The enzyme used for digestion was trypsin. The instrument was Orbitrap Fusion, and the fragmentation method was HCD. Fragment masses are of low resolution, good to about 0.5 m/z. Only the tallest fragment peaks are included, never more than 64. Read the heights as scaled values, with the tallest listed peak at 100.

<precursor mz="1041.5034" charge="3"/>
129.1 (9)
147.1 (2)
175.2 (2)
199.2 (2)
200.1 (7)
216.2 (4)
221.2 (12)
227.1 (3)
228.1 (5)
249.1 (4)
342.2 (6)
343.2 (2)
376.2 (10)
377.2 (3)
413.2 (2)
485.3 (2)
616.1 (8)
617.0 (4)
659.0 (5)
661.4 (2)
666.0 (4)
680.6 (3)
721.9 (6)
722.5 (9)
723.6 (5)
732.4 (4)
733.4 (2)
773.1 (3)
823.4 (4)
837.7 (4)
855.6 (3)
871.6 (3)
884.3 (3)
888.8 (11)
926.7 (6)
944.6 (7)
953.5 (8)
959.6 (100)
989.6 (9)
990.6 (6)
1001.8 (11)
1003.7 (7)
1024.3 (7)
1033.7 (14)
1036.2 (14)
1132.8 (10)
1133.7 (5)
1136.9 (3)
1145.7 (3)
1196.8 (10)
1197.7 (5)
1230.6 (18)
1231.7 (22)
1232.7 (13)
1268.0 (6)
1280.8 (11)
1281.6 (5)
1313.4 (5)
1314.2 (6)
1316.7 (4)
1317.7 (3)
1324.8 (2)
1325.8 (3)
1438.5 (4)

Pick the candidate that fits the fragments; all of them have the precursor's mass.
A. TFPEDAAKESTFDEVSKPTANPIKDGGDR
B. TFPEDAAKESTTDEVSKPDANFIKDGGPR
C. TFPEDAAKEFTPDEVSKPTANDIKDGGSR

Answer: C (TFPEDAAKEFTPDEVSKPTANDIKDGGSR). Matched fragment ions of the b and y series: 10 for A, 9 for B and 16 for C.

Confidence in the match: 99%
Annotation:
175.2 → y1
376.2 → y4
1230.6 → y12
616.1 → y12++
773.1 → y15++
837.7 → y16++
1231.7 → y23++
1324.8 → y25++
249.1 → b2
661.4 → b6
989.6 → b9
221.2 → a2
377.2 → y4 isotope
990.6 → b9 isotope